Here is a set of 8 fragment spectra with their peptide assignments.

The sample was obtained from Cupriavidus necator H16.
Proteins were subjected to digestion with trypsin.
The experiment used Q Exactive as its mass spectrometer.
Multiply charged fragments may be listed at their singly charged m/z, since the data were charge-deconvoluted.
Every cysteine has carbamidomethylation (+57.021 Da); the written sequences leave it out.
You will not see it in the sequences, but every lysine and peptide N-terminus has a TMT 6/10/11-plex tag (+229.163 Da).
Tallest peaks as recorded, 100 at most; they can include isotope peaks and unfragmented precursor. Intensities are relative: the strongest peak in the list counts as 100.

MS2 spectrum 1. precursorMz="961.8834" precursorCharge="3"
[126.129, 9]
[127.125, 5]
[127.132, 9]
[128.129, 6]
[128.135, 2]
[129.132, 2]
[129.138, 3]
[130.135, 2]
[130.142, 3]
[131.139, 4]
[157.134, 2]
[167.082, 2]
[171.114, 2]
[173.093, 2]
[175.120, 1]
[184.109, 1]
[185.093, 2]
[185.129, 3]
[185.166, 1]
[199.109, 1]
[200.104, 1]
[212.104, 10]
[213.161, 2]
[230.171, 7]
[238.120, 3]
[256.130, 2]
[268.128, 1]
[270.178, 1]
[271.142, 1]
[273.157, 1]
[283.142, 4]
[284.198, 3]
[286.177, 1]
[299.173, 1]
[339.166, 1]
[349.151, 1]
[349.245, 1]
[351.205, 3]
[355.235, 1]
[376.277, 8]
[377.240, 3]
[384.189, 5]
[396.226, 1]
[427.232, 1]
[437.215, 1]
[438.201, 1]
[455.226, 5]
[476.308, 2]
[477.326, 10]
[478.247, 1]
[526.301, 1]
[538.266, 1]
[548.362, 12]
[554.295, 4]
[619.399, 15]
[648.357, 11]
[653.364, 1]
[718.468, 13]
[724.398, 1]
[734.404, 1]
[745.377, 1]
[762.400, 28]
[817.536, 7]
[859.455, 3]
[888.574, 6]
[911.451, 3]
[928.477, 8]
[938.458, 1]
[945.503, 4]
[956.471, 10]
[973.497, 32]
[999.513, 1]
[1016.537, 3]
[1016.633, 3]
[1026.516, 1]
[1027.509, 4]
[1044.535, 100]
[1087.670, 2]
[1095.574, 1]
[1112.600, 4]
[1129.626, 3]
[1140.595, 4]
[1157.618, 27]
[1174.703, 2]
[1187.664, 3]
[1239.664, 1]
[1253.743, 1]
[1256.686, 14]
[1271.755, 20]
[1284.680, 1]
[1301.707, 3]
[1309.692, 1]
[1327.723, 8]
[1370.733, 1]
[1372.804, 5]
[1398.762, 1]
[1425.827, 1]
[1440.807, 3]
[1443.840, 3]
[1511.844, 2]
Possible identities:
1. FVGDNPNAIVAIATPSAQAVVAATK, probability 99%
Peak annotations: 376.277 [y1], 477.326 [y2], 548.362 [y3], 619.399 [y4], 718.468 [y5], 817.536 [y6], 888.574 [y7], 1016.633 [y8], 1087.670 [y9], 1174.703 [y10], 1271.755 [y11], 1372.804 [y12], 1443.840 [y13], 377.240 [b1], 476.308 [b2], 648.357 [b4], 762.400 [b5], 859.455 [b6], 973.497 [b7], 1044.535 [b8], 1157.618 [b9], 1256.686 [b10], 1327.723 [b11], 1440.807 [b12], 1511.844 [b13], 1253.743 [y11-H2O], 1425.827 [y13-H2O], 745.377 [b5-NH3], 956.471 [b7-NH3], 1026.516 [b8-H2O], 1027.509 [b8-NH3], 1140.595 [b9-NH3], 1239.664 [b10-NH3], 349.245 [a1], 734.404 [a5], 945.503 [a7], 1016.537 [a8], 1129.626 [a9], 157.134 [internal AI-CO], 167.082 [internal PS-H2O], 171.114 [internal VA], 173.093 [internal AT], 184.109 [internal NP-CO], 185.093 [internal PS], 185.129 [internal AI], 185.166 [internal IV-CO], 199.109 [internal TP], 200.104 [internal AQ], 212.104 [internal NP], 213.161 [internal IV], 238.120 [internal PSA-H2O], 256.130 [internal PSA], 271.142 [internal AQA], 283.142 [internal PNA], 284.198 [internal AIV], 286.177 [internal IAT], 299.173 [internal NAI], 355.235 [internal AIVA], 384.189 [internal PSAQ], 396.226 [internal PNAI], 455.226 [internal PSAQA], 554.295 [internal PSAQAV], 230.171 [cleaved tag], 126.129 [reporter ion], 127.125 [reporter ion], 127.132 [reporter ion], 128.129 [reporter ion], 128.135 [reporter ion], 129.132 [reporter ion], 129.138 [reporter ion], 130.135 [reporter ion], 130.142 [reporter ion], 131.139 [reporter ion]

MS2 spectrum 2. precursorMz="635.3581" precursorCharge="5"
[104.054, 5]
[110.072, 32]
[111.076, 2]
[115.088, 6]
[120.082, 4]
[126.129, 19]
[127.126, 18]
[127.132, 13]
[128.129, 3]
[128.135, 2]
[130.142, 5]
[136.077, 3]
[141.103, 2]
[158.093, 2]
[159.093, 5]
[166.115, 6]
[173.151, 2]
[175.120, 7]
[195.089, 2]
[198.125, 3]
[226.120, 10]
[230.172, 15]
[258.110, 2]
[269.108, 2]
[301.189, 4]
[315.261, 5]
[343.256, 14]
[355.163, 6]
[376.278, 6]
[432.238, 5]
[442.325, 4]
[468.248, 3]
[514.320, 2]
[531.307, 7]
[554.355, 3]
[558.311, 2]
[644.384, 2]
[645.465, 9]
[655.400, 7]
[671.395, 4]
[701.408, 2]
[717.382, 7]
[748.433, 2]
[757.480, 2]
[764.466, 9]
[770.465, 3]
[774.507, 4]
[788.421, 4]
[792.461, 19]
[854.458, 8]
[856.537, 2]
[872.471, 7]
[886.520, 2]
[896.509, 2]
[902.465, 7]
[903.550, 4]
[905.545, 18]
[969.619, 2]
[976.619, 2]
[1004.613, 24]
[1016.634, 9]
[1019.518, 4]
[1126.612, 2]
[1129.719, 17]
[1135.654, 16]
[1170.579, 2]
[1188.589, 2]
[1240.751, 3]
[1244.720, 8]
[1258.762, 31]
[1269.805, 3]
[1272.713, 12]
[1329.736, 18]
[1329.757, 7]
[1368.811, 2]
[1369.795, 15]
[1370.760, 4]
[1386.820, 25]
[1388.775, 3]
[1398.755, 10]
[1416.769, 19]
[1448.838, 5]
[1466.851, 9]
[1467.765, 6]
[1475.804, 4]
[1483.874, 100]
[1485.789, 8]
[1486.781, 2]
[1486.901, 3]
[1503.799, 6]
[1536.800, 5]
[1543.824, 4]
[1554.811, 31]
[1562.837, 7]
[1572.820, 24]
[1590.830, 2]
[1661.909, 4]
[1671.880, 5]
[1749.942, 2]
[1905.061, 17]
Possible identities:
1. IPNTHLVMHGSSSVPQELLEEIRK, probability 99%
Peak annotations: 376.278 [y1], 645.465 [y3], 774.507 [y4], 903.550 [y5], 1016.634 [y6], 1129.719 [y7], 1258.762 [y8], 1386.820 [y9], 1483.874 [y10], 343.256 [b1], 554.355 [b3], 655.400 [b4], 792.461 [b5], 905.545 [b6], 1004.613 [b7], 1135.654 [b8], 1272.713 [b9], 1329.736 [b10], 1416.769 [b11], 1503.799 [b12], 1590.830 [b13], 757.480 [y4-NH3], 886.520 [y5-NH3], 1240.751 [y8-H2O], 1368.811 [y9-H2O], 1369.795 [y9-NH3], 1466.851 [y10-NH3], 1398.755 [b11-H2O], 1485.789 [b12-H2O], 1572.820 [b13-H2O], 1671.880 [b14-H2O], 1126.612 [b19-H2O^2], 315.261 [a1], 764.466 [a5], 976.619 [a7], 1244.720 [a9], 1388.775 [a11], 1475.804 [a12], 1562.837 [a13], 195.089 [internal HG], 198.125 [internal PQ-CO], 226.120 [internal PQ], 258.110 [internal QE], 269.108 [internal MH], 355.163 [internal PQE], 468.248 [internal PQEL], 104.054 [immonium M], 110.072 [immonium H], 230.172 [cleaved tag], 126.129 [reporter ion], 127.126 [reporter ion], 127.132 [reporter ion], 128.129 [reporter ion], 128.135 [reporter ion], 130.142 [reporter ion], 111.076 [immonium H+i], 1486.781 [b12-H2O+i]

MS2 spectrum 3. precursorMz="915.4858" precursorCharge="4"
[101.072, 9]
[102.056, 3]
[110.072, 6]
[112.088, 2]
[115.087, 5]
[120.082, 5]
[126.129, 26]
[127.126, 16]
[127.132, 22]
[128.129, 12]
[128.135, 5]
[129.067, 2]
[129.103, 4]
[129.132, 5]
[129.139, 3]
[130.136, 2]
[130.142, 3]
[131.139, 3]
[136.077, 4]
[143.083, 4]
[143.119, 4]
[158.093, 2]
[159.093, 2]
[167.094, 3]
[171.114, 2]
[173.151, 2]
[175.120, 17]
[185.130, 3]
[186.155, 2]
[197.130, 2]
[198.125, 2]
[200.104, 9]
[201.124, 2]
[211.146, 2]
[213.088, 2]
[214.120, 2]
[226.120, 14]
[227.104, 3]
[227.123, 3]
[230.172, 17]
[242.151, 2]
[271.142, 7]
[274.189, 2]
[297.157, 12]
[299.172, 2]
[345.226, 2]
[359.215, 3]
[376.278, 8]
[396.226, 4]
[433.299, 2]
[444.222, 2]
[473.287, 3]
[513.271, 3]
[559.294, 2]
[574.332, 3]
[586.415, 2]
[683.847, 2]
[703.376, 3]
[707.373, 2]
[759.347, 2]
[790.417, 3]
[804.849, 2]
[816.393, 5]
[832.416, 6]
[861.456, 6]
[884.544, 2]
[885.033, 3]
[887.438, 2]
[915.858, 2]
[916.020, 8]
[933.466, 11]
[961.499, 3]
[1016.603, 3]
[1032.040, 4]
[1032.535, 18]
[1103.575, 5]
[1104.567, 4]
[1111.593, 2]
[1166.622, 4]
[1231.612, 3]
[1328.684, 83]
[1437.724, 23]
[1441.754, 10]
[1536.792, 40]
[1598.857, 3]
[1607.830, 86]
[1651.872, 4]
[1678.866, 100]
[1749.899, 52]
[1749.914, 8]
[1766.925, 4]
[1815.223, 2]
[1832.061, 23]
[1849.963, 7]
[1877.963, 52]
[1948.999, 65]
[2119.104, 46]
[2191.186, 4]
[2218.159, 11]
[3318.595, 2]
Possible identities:
1. EAEAGEAPRPEAVAAAQALGVLPQAVTEETQAVR, probability 99%
Peak annotations: 175.120 [y1], 274.189 [y2], 345.226 [y3], 473.287 [y4], 574.332 [y5], 703.376 [y6], 832.416 [y7], 933.466 [y8], 1032.535 [y9], 1103.575 [y10], 1328.684 [y12], 359.215 [b1], 559.294 [b3], 816.393 [b6], 887.438 [b7], 683.847 [b11^2], 1437.724 [b12], 1536.792 [b13], 1607.830 [b14], 1678.866 [b15], 1749.899 [b16], 1877.963 [b17], 1948.999 [b18], 2119.104 [b20], 2218.159 [b21], 158.093 [y1-NH3], 1849.963 [a17], 115.087 [internal AA-CO], 129.067 [internal AG], 143.083 [internal AA], 143.119 [internal AV-CO], 171.114 [internal AV], 185.130 [internal AL], 198.125 [internal PQ-CO], 200.104 [internal AQ], 201.124 [internal VT], 211.146 [internal LP], 214.120 [internal AAA], 226.120 [internal PQ], 227.104 [internal PE], 242.151 [internal AVA], 271.142 [internal AAQ], 297.157 [internal PQA], 299.172 [internal QAV], 396.226 [internal PQAV], 101.072 [immonium Q], 102.056 [immonium E], 112.088 [immonium R-NH3], 230.172 [cleaved tag], 126.129 [reporter ion], 127.126 [reporter ion], 127.132 [reporter ion], 128.129 [reporter ion], 128.135 [reporter ion], 129.132 [reporter ion], 129.139 [reporter ion], 130.136 [reporter ion], 130.142 [reporter ion], 131.139 [reporter ion], 227.123 [internal PQ+i]

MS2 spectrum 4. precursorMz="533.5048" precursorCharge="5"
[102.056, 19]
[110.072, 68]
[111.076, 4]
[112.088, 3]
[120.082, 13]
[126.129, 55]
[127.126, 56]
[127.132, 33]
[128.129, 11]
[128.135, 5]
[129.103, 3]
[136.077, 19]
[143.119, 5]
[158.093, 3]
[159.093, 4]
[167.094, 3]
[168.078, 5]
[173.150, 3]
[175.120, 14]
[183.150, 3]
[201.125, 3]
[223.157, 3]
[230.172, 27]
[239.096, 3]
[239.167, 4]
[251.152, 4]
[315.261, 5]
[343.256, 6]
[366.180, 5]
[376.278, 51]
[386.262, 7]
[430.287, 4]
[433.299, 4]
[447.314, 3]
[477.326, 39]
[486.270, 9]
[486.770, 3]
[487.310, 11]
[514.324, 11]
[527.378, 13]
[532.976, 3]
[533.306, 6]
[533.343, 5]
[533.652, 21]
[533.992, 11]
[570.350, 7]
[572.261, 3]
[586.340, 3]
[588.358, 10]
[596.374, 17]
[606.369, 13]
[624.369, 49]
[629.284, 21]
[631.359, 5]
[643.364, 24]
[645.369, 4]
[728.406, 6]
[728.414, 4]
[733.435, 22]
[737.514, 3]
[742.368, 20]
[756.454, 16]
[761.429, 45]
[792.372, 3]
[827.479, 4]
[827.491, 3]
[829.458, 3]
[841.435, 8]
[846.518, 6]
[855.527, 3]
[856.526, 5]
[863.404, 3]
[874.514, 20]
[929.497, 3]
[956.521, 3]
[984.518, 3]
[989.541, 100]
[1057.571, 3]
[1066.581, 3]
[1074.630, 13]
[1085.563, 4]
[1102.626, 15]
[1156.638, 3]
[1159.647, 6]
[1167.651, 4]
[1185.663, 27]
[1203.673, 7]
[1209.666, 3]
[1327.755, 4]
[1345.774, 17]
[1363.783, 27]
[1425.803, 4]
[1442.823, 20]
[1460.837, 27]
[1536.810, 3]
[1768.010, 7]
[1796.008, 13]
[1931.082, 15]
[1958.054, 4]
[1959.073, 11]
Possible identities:
1. ISGHHLDITPPLREYVETK, probability 99%
Peak annotations: 376.278 [y1], 477.326 [y2], 239.167 [y2^2], 606.369 [y3], 1363.783 [y9], 1460.837 [y10], 343.256 [b1], 430.287 [b2], 487.310 [b3], 624.369 [b4], 761.429 [b5], 874.514 [b6], 989.541 [b7], 1102.626 [b8], 1203.673 [b9], 1796.008 [b14], 1959.073 [b15], 588.358 [y3-H2O], 1345.774 [y9-H2O], 1442.823 [y10-H2O], 486.270 [b7-H2O^2], 1185.663 [b9-H2O], 315.261 [a1], 596.374 [a4], 733.435 [a5], 846.518 [a6], 1074.630 [a8], 1768.010 [a14], 1931.082 [a15], 223.157 [internal HL-CO], 251.152 [internal HL], 366.180 [internal HLD], 102.056 [immonium E], 110.072 [immonium H], 112.088 [immonium R-NH3], 136.077 [immonium Y], 230.172 [cleaved tag], 126.129 [reporter ion], 127.126 [reporter ion], 127.132 [reporter ion], 128.129 [reporter ion], 128.135 [reporter ion], 111.076 [immonium H+i], 486.770 [b7-H2O^2+i]

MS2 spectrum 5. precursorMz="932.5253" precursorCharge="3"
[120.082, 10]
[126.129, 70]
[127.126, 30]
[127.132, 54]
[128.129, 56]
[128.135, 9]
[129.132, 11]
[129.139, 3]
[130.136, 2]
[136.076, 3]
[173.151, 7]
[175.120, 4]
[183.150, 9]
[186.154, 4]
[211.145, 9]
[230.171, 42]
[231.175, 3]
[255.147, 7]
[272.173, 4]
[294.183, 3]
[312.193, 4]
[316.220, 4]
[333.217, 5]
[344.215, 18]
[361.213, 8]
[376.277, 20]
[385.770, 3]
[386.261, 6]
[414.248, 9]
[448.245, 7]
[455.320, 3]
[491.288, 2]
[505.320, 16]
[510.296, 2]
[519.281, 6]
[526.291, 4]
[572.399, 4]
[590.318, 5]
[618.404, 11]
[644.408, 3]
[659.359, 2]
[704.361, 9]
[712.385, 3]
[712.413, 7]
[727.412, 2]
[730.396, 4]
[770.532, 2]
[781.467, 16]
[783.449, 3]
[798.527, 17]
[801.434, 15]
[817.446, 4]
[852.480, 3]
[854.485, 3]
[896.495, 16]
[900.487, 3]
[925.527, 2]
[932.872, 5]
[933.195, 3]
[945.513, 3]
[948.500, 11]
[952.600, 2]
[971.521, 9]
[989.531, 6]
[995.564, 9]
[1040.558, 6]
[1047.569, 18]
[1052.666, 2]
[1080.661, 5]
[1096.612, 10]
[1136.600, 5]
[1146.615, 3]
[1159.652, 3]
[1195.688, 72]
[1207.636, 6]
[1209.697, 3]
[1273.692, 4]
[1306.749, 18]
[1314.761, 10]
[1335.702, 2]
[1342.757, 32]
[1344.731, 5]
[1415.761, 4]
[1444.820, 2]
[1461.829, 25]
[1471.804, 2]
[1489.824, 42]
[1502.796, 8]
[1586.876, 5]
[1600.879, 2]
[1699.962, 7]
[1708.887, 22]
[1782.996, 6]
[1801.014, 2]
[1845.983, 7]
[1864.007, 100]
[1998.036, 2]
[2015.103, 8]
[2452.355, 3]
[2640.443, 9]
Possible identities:
1. NPKPGQDFFPLTVDYIEK, probability 99%
Peak annotations: 376.277 [y1], 505.320 [y2], 618.404 [y3], 781.467 [y4], 896.495 [y5], 995.564 [y6], 1096.612 [y7], 1209.697 [y8], 1306.749 [y9], 727.412 [y10^2], 1600.879 [y11], 1998.036 [y15], 2452.355 [y17], 344.215 [b1], 798.527 [b3], 952.600 [b5], 1080.661 [b6], 1195.688 [b7], 1342.757 [b8], 1489.824 [b9], 1586.876 [b10], 1699.962 [b11], 1801.014 [b12], 2015.103 [b14], 1471.804 [b9-H2O], 1782.996 [b12-H2O], 316.220 [a1], 770.532 [a3], 1052.666 [a6], 1314.761 [a8], 1461.829 [a9], 183.150 [internal PL-CO], 211.145 [internal PL], 294.183 [internal PLT-H2O], 312.193 [internal PLT], 455.320 [internal PK], 526.291 [internal PLTVD], 852.480 [internal PKPGQD], 120.082 [immonium F], 136.076 [immonium Y], 230.171 [cleaved tag], 126.129 [reporter ion], 127.126 [reporter ion], 127.132 [reporter ion], 128.129 [reporter ion], 128.135 [reporter ion], 129.132 [reporter ion], 129.139 [reporter ion], 130.136 [reporter ion], 231.175 [cleaved tag+i]

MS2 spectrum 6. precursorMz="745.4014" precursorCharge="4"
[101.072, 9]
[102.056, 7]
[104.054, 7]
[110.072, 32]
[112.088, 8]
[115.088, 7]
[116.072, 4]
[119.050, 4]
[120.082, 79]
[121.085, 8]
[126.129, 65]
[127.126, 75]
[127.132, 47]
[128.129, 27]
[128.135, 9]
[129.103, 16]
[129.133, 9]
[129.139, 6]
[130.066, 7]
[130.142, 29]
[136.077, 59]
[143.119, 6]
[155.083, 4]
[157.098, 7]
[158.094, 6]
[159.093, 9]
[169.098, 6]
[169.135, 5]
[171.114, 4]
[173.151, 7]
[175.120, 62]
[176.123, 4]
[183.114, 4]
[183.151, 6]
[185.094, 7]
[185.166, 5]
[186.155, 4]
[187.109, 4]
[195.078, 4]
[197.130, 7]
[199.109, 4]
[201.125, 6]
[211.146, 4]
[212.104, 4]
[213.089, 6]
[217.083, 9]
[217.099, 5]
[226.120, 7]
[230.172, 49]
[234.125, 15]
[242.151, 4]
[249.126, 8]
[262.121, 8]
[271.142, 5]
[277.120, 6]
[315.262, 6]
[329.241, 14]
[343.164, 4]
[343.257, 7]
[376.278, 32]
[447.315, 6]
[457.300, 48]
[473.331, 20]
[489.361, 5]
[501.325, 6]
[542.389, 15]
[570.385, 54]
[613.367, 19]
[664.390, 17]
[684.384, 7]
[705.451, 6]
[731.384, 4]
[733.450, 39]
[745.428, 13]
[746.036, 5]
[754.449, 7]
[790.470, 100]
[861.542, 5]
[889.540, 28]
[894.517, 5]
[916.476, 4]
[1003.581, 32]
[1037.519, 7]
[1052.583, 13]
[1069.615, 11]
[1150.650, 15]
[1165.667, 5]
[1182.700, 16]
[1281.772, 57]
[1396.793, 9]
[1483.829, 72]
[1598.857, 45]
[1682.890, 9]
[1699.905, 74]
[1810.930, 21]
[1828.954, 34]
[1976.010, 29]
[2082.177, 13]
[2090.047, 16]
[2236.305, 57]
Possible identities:
1. VQLYGVNFETDSDVLSAAARPLLDR, probability 99%
Peak annotations: 175.120 [y1], 613.367 [y5], 1069.615 [y10], 1182.700 [y11], 1281.772 [y12], 1396.793 [y13], 1483.829 [y14], 1598.857 [y15], 1699.905 [y16], 1828.954 [y17], 1976.010 [y18], 2090.047 [y19], 329.241 [b1], 457.300 [b2], 570.385 [b3], 733.450 [b4], 790.470 [b5], 889.540 [b6], 1003.581 [b7], 1150.650 [b8], 158.094 [y1-NH3], 894.517 [y8-NH3], 1052.583 [y10-NH3], 1165.667 [y11-NH3], 1682.890 [y16-NH3], 1810.930 [y17-H2O], 542.389 [a3], 705.451 [a4], 861.542 [a6], 129.103 [internal GV-CO], 157.098 [internal GV], 183.114 [internal LS-H2O], 183.151 [internal PL-CO], 201.125 [internal LS], 211.146 [internal PL], 217.083 [internal TD], 234.125 [internal NF-CO], 242.151 [internal QL], 249.126 [internal FE-CO], 262.121 [internal NF], 271.142 [internal GVN], 277.120 [internal FE], 101.072 [immonium Q], 102.056 [immonium E], 112.088 [immonium R-NH3], 120.082 [immonium F], 136.077 [immonium Y], 230.172 [cleaved tag], 126.129 [reporter ion], 127.126 [reporter ion], 127.132 [reporter ion], 128.129 [reporter ion], 128.135 [reporter ion], 129.133 [reporter ion], 129.139 [reporter ion], 130.142 [reporter ion], 121.085 [immonium F+i], 176.123 [y1+i]

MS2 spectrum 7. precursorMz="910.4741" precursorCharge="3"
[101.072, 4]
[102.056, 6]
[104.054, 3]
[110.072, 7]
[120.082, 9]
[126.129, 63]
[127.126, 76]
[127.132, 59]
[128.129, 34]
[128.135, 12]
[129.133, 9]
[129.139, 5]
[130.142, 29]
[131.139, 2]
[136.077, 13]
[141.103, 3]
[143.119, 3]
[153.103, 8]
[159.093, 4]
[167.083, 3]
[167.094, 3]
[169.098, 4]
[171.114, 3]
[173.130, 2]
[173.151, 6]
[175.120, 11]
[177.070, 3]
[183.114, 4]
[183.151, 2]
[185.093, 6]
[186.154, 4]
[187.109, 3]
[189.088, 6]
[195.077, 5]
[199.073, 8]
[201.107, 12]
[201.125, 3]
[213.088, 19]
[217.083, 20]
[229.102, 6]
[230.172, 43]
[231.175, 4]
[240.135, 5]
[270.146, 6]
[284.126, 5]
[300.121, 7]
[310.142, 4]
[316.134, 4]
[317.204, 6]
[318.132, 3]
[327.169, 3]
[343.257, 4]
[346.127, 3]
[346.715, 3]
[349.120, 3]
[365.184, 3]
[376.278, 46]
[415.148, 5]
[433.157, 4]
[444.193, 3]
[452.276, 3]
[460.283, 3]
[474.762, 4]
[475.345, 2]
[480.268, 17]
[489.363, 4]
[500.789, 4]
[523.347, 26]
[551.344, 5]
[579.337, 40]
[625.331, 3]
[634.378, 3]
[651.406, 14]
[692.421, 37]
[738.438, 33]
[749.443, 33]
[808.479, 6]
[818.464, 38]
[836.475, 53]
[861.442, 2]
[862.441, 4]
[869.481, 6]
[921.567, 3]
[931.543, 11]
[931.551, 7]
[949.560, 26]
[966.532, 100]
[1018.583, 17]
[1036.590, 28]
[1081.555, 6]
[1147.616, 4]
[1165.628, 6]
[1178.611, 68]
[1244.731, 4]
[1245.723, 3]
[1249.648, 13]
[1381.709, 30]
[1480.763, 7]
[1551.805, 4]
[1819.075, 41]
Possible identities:
1. SYVLGSLSETDVAPDPMSQFK, probability 99%
Peak annotations: 376.278 [y1], 523.347 [y2], 651.406 [y3], 738.438 [y4], 869.481 [y5], 966.532 [y6], 1081.555 [y7], 1178.611 [y8], 1249.648 [y9], 625.331 [y9^2], 317.204 [b1], 480.268 [b2], 579.337 [b3], 692.421 [b4], 749.443 [b5], 836.475 [b6], 949.560 [b7], 1036.590 [b8], 1165.628 [b9], 1381.709 [b11], 1551.805 [b13], 634.378 [y3-NH3], 474.762 [y6-H2O^2], 818.464 [b6-H2O], 931.543 [b7-H2O], 1018.583 [b8-H2O], 1147.616 [b9-H2O], 452.276 [a2], 551.344 [a3], 808.479 [a6], 921.567 [a7], 141.103 [internal AP-CO], 143.119 [internal LG-CO], 169.098 [internal AP], 171.114 [internal LG], 173.130 [internal SL-CO], 183.114 [internal SL-H2O], 185.093 [internal PD-CO], 189.088 [internal SE-CO], 199.073 [internal SE-H2O], 201.107 [internal PM-CO], 201.125 [internal SL], 213.088 [internal PD], 217.083 [internal SE], 229.102 [internal PM], 284.126 [internal APD], 300.121 [internal SET-H2O], 310.142 [internal PDP], 316.134 [internal PMS], 318.132 [internal SET], 346.127 [internal ETD], 433.157 [internal SETD], 444.193 [internal PMSQ], 101.072 [immonium Q], 102.056 [immonium E], 104.054 [immonium M], 120.082 [immonium F], 136.077 [immonium Y], 230.172 [cleaved tag], 126.129 [reporter ion], 127.126 [reporter ion], 127.132 [reporter ion], 128.129 [reporter ion], 128.135 [reporter ion], 129.133 [reporter ion], 129.139 [reporter ion], 130.142 [reporter ion], 131.139 [reporter ion], 231.175 [cleaved tag+i]

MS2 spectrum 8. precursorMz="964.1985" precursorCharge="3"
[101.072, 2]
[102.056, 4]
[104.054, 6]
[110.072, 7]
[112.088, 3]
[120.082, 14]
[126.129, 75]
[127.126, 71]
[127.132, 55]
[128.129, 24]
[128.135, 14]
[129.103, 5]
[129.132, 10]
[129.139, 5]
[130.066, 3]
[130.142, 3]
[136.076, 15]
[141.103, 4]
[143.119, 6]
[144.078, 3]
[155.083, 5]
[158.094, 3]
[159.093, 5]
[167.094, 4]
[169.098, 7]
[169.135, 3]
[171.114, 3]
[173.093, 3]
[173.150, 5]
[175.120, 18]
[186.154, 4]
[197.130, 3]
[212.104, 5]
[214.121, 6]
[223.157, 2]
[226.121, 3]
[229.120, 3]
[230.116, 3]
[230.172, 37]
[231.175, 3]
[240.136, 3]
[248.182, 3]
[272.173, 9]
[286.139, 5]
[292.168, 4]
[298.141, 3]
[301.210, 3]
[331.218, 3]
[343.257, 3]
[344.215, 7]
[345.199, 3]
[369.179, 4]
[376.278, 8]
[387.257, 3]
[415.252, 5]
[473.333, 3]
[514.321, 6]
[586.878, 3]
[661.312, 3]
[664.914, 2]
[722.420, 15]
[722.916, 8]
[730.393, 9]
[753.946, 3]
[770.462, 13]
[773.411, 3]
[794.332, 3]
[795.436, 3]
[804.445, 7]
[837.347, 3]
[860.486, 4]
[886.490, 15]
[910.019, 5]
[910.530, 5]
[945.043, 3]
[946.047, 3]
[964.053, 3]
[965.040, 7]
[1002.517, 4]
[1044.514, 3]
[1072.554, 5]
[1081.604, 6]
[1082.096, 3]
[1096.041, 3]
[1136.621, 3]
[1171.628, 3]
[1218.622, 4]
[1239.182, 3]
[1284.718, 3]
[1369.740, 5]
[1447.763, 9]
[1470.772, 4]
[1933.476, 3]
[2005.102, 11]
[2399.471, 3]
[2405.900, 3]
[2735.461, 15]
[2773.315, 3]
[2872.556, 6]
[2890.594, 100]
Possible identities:
1. NAVTDLKQDYLVADINLAGWGR, probability 99%
Peak annotations: 175.120 [y1], 773.411 [y7], 886.490 [y8], 1072.554 [y10], 1171.628 [y11], 1284.718 [y12], 1447.763 [y13], 344.215 [b1], 415.252 [b2], 514.321 [b3], 730.393 [b5], 664.914 [b8^2], 722.420 [b9^2], 860.486 [b11^2], 910.019 [b12^2], 2005.102 [b14], 158.094 [y1-NH3], 795.436 [b10-NH3^2], 387.257 [a2], 2890.594 [prec], 286.139 [internal VAD], 101.072 [immonium Q], 112.088 [immonium R-NH3], 136.076 [immonium Y], 159.093 [immonium W], 230.172 [cleaved tag], 126.129 [reporter ion], 127.126 [reporter ion], 127.132 [reporter ion], 128.129 [reporter ion], 128.135 [reporter ion], 129.132 [reporter ion], 129.139 [reporter ion], 130.142 [reporter ion], 231.175 [cleaved tag+i], 722.916 [b9^2+i]